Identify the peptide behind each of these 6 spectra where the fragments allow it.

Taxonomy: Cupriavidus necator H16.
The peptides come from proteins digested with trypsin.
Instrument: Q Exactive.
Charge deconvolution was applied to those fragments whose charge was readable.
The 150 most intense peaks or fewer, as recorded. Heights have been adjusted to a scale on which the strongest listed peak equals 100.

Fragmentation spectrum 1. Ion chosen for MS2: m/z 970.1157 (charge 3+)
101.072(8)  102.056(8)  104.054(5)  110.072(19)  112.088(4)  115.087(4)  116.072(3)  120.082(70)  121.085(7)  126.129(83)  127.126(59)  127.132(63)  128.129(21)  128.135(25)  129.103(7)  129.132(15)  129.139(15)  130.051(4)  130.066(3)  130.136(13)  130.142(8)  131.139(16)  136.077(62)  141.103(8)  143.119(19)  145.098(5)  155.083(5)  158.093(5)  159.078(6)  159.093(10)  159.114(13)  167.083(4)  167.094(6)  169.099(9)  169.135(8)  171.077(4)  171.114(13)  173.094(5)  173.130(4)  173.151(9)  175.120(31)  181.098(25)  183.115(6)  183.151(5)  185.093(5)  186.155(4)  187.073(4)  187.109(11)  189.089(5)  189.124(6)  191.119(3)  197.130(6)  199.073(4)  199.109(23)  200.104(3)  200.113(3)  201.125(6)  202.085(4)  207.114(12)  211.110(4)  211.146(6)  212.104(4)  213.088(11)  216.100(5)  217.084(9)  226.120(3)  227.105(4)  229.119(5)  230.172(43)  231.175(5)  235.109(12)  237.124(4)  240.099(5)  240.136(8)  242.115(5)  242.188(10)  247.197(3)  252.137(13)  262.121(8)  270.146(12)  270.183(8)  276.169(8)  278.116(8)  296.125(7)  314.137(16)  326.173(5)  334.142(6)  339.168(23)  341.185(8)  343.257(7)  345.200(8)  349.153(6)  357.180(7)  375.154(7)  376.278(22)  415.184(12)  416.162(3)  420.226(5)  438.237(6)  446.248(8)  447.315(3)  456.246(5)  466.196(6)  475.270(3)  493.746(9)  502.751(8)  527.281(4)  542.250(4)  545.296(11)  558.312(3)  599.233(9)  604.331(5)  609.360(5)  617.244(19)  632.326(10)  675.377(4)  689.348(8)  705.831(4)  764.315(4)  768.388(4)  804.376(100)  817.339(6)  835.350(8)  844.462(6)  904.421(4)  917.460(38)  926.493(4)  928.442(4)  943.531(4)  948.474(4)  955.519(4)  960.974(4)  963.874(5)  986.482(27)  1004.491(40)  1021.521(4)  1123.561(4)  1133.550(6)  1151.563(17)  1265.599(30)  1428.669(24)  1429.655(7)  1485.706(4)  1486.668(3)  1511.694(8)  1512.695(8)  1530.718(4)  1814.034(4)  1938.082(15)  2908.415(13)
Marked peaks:
189.124,y2 +VA
545.296,y6
345.200,b1 +[TMT6plex]-D
446.248,b2 +T
632.326,b3 +W
689.348,b4 +G
804.376,b5 +D
917.460,b6 +I
1004.491,b7 +S
1151.563,b8 +F
1265.599,b9 +N
1428.669,b10 +Y
171.114,y2-H2O
527.281,y6-H2O
986.482,b7-H2O
1133.550,b8-H2O
1511.694,b11-H2O
604.331,a3
1123.561,a8
252.137,APT-H2O internal
270.146,APT internal
296.125,PTD-H2O internal
314.137,PTD internal
334.142,DFA internal
341.185,APTA internal
349.153,SFN internal
357.180,PTAS internal
415.184,TPTD internal
456.246,PTASV internal
617.244,PTDTSD internal
120.082,imm. F
136.077,imm. Y
159.093,imm. W
230.172,cleaved tag
126.129,reporter
127.126,reporter
127.132,reporter
128.129,reporter
128.135,reporter
129.132,reporter
129.139,reporter
130.136,reporter
130.142,reporter
131.139,reporter
121.085,imm. F+i
231.175,cleaved tag+i
1512.695,b11-H2O+i
Call: [TMT6plex]-DTWGDISFNYTPTDTSDFAPTASVA
Probability: 99%
Competing matches: none
Modifications: a TMT 6/10/11-plex tag on the N-terminus
Order not shown by the fragments: T11-A19, P20-S23, V24-A25

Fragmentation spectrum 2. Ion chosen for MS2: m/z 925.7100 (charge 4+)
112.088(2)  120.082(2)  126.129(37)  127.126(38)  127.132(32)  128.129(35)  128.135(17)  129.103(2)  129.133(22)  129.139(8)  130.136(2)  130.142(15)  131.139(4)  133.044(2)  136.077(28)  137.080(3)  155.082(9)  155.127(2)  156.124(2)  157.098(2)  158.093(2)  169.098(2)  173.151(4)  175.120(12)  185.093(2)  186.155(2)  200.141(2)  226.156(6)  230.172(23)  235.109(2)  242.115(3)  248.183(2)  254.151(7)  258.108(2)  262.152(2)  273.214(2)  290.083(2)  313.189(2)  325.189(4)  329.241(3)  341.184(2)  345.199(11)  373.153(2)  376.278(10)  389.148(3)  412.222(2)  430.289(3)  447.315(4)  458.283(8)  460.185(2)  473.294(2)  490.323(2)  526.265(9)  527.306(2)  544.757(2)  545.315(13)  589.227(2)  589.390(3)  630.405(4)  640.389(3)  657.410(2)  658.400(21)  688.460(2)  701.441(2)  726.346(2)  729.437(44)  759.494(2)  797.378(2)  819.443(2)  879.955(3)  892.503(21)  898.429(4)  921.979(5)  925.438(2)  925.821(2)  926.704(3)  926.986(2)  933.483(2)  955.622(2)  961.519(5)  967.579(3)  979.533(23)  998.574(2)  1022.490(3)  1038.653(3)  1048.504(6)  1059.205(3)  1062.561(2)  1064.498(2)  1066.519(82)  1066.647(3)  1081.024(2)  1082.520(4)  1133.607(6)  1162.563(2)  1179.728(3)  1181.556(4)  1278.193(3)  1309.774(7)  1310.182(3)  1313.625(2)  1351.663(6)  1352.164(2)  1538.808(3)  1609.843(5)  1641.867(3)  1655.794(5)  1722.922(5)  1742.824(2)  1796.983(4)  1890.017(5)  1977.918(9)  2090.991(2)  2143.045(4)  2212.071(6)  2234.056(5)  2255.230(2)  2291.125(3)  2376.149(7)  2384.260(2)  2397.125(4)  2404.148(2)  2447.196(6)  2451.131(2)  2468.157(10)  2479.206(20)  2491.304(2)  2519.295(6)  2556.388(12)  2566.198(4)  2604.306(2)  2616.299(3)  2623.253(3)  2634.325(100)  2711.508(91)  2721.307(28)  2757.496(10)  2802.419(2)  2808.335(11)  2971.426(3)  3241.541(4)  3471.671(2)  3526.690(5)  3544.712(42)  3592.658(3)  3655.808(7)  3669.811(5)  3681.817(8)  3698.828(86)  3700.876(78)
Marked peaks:
175.120,y1 +R
262.152,y2 +S
526.265,y4 +YT
726.346,y6 +AE
797.378,y7 +A
898.429,y8 +T
1066.519,y10 +PA
1181.556,y11 +D
1538.808,y12 +K[TMT6plex]
1609.843,y13 +A
1722.922,y14 +I
2234.056,y18
2397.125,y19 +Y
2468.157,y20 +A
2721.307,y23 +PGV
2808.335,y24 +S
2971.426,y25 +Y
345.199,b1 +[TMT6plex]-D
458.283,b2 +L
545.315,b3 +S
658.400,b4 +L
729.437,b5 +A
892.503,b6 +Y
979.533,b7 +S
1133.607,b9 +PG
1977.918,b16
2090.991,b17 +I
2519.295,b19 +AK[TMT6plex]
2634.325,b20 +D
2802.419,b22 +PA
158.093,y1-NH3
1048.504,y10-H2O
2451.131,y20-NH3
527.306,b3-H2O
640.389,b4-H2O
961.519,b7-H2O
2616.299,b20-H2O
430.289,a2
630.405,a4
701.441,a5
2491.304,a19
129.103,GV-CO internal
155.082,PG internal
157.098,GV internal
169.098,PA internal
185.093,SP internal
235.109,AY internal
242.115,SPG internal
254.151,PGV internal
325.189,PGVA internal
341.184,SPGV internal
412.222,PATAA internal
473.294,K[TMT6plex]D internal
112.088,imm. R-NH3
133.044,imm. C(cam)
136.077,imm. Y
230.172,cleaved tag
126.129,reporter
127.126,reporter
127.132,reporter
128.129,reporter
128.135,reporter
129.133,reporter
129.139,reporter
130.136,reporter
130.142,reporter
131.139,reporter
137.080,imm. Y+i
Call: [TMT6plex]-DLSLAYSPGVAYAC[Carbamidomethyl]EEIAK[TMT6plex]DPATAAEYTSR and a sodium ion in place of a proton (+21.982 Da), position not fixed by the fragments
Probability: 90%
Competing matches: none
Taxon: Cupriavidus necator

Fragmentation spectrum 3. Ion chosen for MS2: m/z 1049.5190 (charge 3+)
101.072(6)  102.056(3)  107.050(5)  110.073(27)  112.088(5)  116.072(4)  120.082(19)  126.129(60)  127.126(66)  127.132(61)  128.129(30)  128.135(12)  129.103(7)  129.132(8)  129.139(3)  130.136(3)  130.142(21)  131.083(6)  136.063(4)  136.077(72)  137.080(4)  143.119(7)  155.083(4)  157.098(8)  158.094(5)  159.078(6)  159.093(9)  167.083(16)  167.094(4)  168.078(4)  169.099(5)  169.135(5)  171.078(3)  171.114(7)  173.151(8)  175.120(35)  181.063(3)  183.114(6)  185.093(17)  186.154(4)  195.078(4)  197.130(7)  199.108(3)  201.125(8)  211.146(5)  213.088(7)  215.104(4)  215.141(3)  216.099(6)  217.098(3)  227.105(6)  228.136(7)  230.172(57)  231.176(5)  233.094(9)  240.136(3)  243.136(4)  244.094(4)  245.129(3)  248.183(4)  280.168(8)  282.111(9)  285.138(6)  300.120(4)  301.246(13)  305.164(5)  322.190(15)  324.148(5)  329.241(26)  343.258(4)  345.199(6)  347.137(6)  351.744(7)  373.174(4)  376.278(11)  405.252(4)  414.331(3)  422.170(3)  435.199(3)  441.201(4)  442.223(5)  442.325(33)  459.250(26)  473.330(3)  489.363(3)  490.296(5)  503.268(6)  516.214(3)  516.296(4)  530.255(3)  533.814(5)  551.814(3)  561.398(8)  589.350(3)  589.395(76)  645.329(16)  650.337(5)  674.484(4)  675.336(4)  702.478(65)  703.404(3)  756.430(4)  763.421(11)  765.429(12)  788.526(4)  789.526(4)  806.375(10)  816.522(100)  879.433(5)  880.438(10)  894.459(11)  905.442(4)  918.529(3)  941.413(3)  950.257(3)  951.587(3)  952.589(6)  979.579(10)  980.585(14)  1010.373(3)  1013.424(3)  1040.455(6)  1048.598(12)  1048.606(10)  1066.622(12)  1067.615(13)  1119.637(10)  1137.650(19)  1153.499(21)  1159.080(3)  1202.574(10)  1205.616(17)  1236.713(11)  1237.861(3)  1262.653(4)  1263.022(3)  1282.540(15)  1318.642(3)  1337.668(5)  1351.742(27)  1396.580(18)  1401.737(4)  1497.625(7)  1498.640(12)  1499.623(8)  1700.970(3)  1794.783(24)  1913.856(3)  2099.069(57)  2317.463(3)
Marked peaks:
175.120,y1 +R
322.190,y2 +F
459.250,y3 +H
645.329,y4 +W
879.433,y6 +SF
1153.499,y8 +NC[Carbamidomethyl]
1282.540,y9 +E
1396.580,y10 +N
1497.625,y11 +T
1794.783,y14 +PSL
1040.455,y17²⁺ +AVD
329.241,b1 +[TMT6plex]-V
442.325,b2 +L
589.395,b3 +F
702.478,b4 +L
816.522,b5 +N
979.579,b6 +Y
1066.622,b7 +S
1137.650,b8 +A
1236.713,b9 +V
1351.742,b10 +D
158.094,y1-NH3
305.164,y2-NH3
442.223,y3-NH3
1119.637,b8-H2O
301.246,a1
414.331,a2
561.398,a3
674.484,a4
788.526,a5
951.587,a6
131.083,SA-CO internal
143.119,AV-CO internal
157.098,PS-CO internal
159.078,SA internal
167.083,PS-H2O internal
171.114,AV internal
183.114,SL-H2O internal
185.093,PS internal
197.130,LT-H2O internal
201.125,SL internal
213.088,DP internal
215.104,VD internal
215.141,LT internal
216.099,TN internal
228.136,LN internal
244.094,NE internal
282.111,DPS-H2O internal
285.138,HF internal
300.120,DPS internal
324.148,WH internal
373.174,SAVD internal
102.056,imm. E
110.073,imm. H
112.088,imm. R-NH3
120.082,imm. F
136.077,imm. Y
159.093,imm. W
230.172,cleaved tag
126.129,reporter
127.126,reporter
127.132,reporter
128.129,reporter
128.135,reporter
129.132,reporter
129.139,reporter
130.136,reporter
130.142,reporter
137.080,imm. Y+i
231.176,cleaved tag+i
789.526,a5+i
880.438,y6+i
952.589,a6+i
980.585,b6+i
1498.640,y11+i
Call: [TMT6plex]-VLFLNYSAVDPSLTNENC[Carbamidomethyl]SFWHFR as its M+1 isotope
Probability: 99%
Competing matches: none
Modifications: a TMT 6/10/11-plex tag on the N-terminus and carbamidomethylation on C18
Taxon: Cupriavidus necator
Order not shown by the fragments: P11-L13, N17-C18, S19-F20

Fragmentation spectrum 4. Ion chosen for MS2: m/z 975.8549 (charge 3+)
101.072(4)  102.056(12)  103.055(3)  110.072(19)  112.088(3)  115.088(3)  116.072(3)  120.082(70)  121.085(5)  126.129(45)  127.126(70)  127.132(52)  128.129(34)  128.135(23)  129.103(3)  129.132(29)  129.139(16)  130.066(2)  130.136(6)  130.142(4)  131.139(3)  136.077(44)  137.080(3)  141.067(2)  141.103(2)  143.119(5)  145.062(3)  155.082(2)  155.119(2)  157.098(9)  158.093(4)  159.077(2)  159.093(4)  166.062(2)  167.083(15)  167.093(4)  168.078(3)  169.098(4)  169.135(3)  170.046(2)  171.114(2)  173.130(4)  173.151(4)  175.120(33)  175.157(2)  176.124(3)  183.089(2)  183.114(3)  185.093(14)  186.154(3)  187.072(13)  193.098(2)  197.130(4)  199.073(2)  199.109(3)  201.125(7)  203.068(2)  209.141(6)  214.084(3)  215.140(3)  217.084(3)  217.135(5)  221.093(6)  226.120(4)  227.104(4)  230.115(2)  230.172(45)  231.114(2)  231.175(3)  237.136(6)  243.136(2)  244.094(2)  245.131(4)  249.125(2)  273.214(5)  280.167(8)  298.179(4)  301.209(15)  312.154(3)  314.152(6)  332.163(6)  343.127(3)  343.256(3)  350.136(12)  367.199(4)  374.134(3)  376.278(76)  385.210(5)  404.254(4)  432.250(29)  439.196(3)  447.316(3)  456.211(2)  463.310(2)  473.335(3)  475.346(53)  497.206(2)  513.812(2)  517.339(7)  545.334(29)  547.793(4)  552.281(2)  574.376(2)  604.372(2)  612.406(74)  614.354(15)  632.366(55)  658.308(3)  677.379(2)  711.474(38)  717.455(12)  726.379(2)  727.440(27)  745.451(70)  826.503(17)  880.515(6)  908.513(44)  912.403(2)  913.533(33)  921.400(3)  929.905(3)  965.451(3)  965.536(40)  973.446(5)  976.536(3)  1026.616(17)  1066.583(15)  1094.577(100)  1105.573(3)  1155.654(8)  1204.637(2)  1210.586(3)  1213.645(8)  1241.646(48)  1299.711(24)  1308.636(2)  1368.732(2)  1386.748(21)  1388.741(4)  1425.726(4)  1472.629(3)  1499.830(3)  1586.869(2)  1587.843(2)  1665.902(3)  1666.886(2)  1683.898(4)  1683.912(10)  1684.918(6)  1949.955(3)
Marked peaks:
376.278,y1 +K[TMT6plex]
475.346,y2 +V
612.406,y3 +H
711.474,y4 +V
826.503,y5 +D
913.533,y6 +S
1026.616,y7 +L
513.812,y7²⁺
1155.654,y8 +E
1299.711,y10 +GS
1386.748,y11 +S
1499.830,y12 +L
1586.869,y13 +S
1683.912,y14 +P
301.209,b1 +[TMT6plex]-A
432.250,b2 +M
545.334,b3 +I
632.366,b4 +S
745.451,b5 +I
908.513,b6 +Y
965.536,b7 +G
1094.577,b8 +E
1241.646,b9 +F
1425.726,b11 +PS
1368.732,y11-H2O
1665.902,y14-H2O
614.354,b4-H2O
727.440,b5-H2O
273.214,a1
404.254,a2
517.339,a3
604.372,a4
717.455,a5
880.515,a6
1066.583,a8
1213.645,a9
145.062,SG internal
157.098,PS-CO internal
159.077,GE-CO internal
167.083,PS-H2O internal
173.130,IS-CO internal
183.114,IS-H2O internal
185.093,PS internal
187.072,GE internal
193.098,YG-CO internal
199.073,SE-H2O internal
201.125,IS internal
203.068,SD internal
209.141,VH-CO internal
215.140,EL-CO internal
217.084,SE internal
221.093,YG internal
237.136,VH internal
243.136,EL internal
245.131,MI internal
280.167,PSL-H2O internal
298.179,PSL internal
314.152,MIS-H2O internal
332.163,MIS internal
350.136,YGE internal
385.210,PSLS internal
439.196,SDVH internal
497.206,YGEF internal
102.056,imm. E
110.072,imm. H
120.082,imm. F
136.077,imm. Y
230.172,cleaved tag
126.129,reporter
127.126,reporter
127.132,reporter
128.129,reporter
128.135,reporter
129.132,reporter
129.139,reporter
130.136,reporter
130.142,reporter
131.139,reporter
121.085,imm. F+i
137.080,imm. Y+i
231.175,cleaved tag+i
1684.918,y14+i
Call: [TMT6plex]-AMISIYGEFPSLSGSELSDVHVK[TMT6plex] as its M+1 isotope
Probability: 99%
Competing matches: none
Modifications: a TMT 6/10/11-plex tag on the N-terminus and a TMT 6/10/11-plex tag on K23
Order not shown by the fragments: G14-S15

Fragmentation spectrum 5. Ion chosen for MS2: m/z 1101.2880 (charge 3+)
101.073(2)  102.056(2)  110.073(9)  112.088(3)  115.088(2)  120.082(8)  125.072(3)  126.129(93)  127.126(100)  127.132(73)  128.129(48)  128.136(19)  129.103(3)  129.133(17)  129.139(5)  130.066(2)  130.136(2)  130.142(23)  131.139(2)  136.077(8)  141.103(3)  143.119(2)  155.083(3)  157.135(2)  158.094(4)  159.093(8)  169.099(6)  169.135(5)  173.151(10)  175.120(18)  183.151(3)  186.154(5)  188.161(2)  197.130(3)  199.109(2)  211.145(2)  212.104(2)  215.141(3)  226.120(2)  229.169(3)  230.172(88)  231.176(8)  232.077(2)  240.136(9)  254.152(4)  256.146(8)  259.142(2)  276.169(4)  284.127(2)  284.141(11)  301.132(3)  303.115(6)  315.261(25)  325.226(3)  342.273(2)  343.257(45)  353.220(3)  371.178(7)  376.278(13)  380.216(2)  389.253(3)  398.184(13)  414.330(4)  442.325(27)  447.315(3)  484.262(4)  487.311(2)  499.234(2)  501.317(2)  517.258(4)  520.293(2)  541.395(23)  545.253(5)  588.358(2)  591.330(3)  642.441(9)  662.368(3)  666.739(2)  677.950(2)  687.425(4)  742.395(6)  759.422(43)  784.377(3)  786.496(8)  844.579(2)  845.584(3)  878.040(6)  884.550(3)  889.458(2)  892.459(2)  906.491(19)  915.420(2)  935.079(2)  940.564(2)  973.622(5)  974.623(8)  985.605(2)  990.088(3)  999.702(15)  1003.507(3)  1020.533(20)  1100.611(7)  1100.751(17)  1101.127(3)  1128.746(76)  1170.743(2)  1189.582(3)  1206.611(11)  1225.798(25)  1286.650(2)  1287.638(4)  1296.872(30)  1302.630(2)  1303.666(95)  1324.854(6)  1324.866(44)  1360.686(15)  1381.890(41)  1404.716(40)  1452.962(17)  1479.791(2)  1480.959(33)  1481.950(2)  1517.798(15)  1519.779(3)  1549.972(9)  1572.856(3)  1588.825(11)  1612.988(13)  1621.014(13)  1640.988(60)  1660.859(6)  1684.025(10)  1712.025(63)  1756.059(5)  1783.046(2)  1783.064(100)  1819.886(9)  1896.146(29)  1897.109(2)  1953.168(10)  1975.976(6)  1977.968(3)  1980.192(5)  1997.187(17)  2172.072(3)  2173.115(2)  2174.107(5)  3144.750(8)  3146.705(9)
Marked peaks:
175.120,y1 +R
276.169,y2 +T
389.253,y3 +I
520.293,y4 +M
591.330,y5 +A
662.368,y6 +A
759.422,y7 +P
380.216,y7²⁺
906.491,y8 +F
1020.533,y9 +N
1206.611,y10 +W
1303.666,y11 +P
1404.716,y12 +T
1517.798,y13 +I
1588.825,y14 +A
343.257,b1 +[TMT6plex]-I
442.325,b2 +V
541.395,b3 +V
642.441,b4 +T
999.702,b5 +K[TMT6plex]
1128.746,b6 +E
1225.798,b7 +P
1324.866,b8 +V
1381.890,b9 +G
1480.959,b10 +V
1640.988,b11 +C[Carbamidomethyl]
1712.025,b12 +A
1783.064,b13 +A
1896.146,b14 +I
1997.187,b15 +T
158.094,y1-NH3
259.142,y2-NH3
742.395,y7-NH3
889.458,y8-NH3
1003.507,y9-NH3
1189.582,y10-NH3
1286.650,y11-NH3
990.088,b15-H2O²⁺
315.261,a1
414.330,a2
1100.751,a6
1296.872,a8
1452.962,a10
1612.988,a11
1684.025,a12
141.103,PA-CO internal
169.099,PA internal
169.135,PV-CO internal
197.130,PV internal
199.109,TP internal
215.141,IT internal
232.077,C[Carbamidomethyl]A internal
240.136,PAA internal
254.152,PVG internal
256.146,PW-CO internal
284.141,PW internal
301.132,WN internal
303.115,C[Carbamidomethyl]AA internal
353.220,PVGV internal
371.178,PAAM internal
398.184,PWN internal
484.262,PAAMI internal
487.311,K[TMT6plex]E internal
499.234,TPWN internal
545.253,PWNF internal
588.358,TK[TMT6plex]E internal
687.425,VTK[TMT6plex]E internal
102.056,imm. E
112.088,imm. R-NH3
120.082,imm. F
159.093,imm. W
230.172,cleaved tag
126.129,reporter
127.126,reporter
127.132,reporter
128.129,reporter
128.136,reporter
129.133,reporter
129.139,reporter
130.136,reporter
130.142,reporter
131.139,reporter
231.176,cleaved tag+i
1481.950,b10+i
Call: [TMT6plex]-IVVTK[TMT6plex]EPVGVC[Carbamidomethyl]AAITPWNFPAAMITR as its M+2 isotope
Probability: 99%
Competing matches: none
Modifications: a TMT 6/10/11-plex tag on the N-terminus, a TMT 6/10/11-plex tag on K5 and carbamidomethylation on C11
Taxon: Cupriavidus necator
Order not shown by the fragments: none

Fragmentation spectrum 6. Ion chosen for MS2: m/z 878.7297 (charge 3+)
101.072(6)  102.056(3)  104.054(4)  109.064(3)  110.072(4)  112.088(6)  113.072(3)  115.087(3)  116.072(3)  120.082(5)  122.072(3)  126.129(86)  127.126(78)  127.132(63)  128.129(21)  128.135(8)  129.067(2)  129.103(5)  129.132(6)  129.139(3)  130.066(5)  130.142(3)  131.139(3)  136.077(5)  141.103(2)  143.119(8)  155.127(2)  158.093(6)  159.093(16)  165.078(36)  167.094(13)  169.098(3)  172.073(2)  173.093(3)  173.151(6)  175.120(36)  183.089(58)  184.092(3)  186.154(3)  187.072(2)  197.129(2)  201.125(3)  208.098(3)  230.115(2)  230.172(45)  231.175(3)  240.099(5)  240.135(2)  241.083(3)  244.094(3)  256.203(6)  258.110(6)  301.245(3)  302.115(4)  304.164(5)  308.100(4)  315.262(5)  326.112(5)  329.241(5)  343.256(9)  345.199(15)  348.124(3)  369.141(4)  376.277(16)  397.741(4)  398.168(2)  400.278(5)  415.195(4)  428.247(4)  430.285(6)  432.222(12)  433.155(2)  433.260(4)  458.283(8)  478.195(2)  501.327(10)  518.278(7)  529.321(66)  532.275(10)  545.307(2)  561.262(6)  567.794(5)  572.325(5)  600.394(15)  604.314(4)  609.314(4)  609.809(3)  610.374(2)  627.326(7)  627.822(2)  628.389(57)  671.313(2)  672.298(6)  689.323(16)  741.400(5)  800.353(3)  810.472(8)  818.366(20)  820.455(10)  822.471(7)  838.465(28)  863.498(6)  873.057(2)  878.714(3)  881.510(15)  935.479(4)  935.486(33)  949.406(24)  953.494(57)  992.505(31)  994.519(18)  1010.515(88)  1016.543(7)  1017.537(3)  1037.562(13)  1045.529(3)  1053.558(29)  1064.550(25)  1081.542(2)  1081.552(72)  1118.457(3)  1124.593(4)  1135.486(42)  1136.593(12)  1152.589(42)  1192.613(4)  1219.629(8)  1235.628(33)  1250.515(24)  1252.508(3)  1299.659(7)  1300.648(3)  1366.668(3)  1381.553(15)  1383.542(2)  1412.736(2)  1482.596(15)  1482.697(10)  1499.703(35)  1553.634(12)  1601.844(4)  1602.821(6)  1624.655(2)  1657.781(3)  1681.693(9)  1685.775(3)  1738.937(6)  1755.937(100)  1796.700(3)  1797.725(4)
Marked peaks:
175.120,y1 +R
304.164,y2 +E
432.222,y3 +Q
561.262,y4 +E
689.323,y5 +Q
818.366,y6 +E
949.406,y7 +M
1135.486,y8 +W
1250.515,y9 +D
343.256,b1 +[TMT6plex]-I
400.278,b2 +G
529.321,b3 +E
628.389,b4 +V
822.471,b5 +H[Carbamidomethyl]
994.519,b7 +DG
1136.593,b9 +AA
1499.703,b12 +TM[Oxidation]D
1685.775,b13 +W
158.093,y1-NH3
415.195,y3-NH3
208.098,y3-NH3²⁺
671.313,y5-H2O
672.298,y5-NH3
800.353,y6-H2O
1118.457,y8-NH3
610.374,b4-H2O
1219.629,b10-H2O
1366.668,b11-H2O
315.262,a1
501.327,a3
600.394,a4
1657.781,a13
873.057,parent-NH3³⁺
244.094,DGA internal
433.155,DWM internal
101.072,imm. Q
102.056,imm. E
104.054,imm. M
110.072,imm. H
112.088,imm. R-NH3
159.093,imm. W
230.172,cleaved tag
126.129,reporter
127.126,reporter
127.132,reporter
128.129,reporter
128.135,reporter
129.132,reporter
129.139,reporter
130.142,reporter
131.139,reporter
231.175,cleaved tag+i
Call: [TMT6plex]-IGEVH[Carbamidomethyl]DGAATM[Oxidation]DWMEQEQER
Probability: 60%
Competing matches: [TMT6plex]-LGEVH[Carbamidomethyl]DGAATM[Oxidation]DWMEQEQER - 15%
Mass alone cannot separate the I and L versions.